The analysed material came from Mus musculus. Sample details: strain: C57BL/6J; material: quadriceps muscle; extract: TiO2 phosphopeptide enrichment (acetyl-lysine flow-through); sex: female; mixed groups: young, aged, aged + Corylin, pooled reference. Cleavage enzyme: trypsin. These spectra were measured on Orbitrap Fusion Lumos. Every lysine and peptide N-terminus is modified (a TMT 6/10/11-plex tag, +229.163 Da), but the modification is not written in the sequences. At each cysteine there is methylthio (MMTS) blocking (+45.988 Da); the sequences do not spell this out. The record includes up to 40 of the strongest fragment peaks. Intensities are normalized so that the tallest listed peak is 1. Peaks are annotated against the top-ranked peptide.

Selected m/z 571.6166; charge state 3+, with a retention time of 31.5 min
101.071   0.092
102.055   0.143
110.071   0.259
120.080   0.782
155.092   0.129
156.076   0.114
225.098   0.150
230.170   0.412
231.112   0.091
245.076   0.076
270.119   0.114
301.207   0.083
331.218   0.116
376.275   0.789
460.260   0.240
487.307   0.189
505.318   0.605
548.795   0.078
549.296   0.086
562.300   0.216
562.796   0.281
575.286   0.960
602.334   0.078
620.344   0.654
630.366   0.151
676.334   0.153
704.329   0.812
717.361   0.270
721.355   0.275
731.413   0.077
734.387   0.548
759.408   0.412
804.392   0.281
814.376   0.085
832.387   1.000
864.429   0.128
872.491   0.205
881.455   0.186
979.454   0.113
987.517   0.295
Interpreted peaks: b(5) at 832.387, b(3) at 575.286, b(4) at 704.329, y(1) at 376.275, Imm-F at 120.080, y(3) at 620.344, y(2) at 505.318, y(4) at 734.387, cleaved tag at 230.170, a(5) at 804.392, y(4)-NH3 at 717.361, b(2) at 460.260, y(2)-H2O at 487.307, y(5) at 881.455, a(4) at 676.334, Imm-E at 102.055, y(5)-NH3 at 864.429, b(1) at 331.218, b(6) at 979.454, Imm-Q at 101.071, b(5)-H2O at 814.376, y(3)-H2O at 602.334, internal ED at 245.076
Matches:
- TEDEQFNDEK (confidence 0.99)
PTMs: only the fixed ones
Elemental formula: C67[13C]8H115N15[15N]2O28
Error: -1.6 ppm
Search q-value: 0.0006
Source protein: Calcium-binding protein 39 (Cab39, Q06138)
Protein's organism: Mus musculus
Measured neutral mass: 1711.828 Da
Residues whose order the peaks leave open: none